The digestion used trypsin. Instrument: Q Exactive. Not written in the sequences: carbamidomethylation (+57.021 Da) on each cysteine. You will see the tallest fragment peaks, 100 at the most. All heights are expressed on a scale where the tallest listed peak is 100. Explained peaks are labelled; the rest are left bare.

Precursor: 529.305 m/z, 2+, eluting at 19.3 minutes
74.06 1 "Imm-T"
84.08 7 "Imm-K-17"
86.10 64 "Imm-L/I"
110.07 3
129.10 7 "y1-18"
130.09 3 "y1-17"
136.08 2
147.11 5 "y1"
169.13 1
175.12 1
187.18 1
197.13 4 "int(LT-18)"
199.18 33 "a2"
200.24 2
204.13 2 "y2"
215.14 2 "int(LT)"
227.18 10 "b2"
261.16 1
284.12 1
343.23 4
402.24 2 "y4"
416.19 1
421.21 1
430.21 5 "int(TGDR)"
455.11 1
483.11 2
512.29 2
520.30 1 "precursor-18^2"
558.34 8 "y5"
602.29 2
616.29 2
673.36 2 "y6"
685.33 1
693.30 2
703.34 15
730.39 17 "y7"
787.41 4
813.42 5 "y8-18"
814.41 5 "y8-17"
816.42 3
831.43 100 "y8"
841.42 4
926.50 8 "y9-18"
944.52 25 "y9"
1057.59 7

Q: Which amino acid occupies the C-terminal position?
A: K (lysine).

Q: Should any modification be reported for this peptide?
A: Negative.

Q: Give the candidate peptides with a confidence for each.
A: ILTGDRPTGK - almost certain

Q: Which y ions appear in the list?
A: y1, y2, y4, y5, y6, y7, y8 and y9.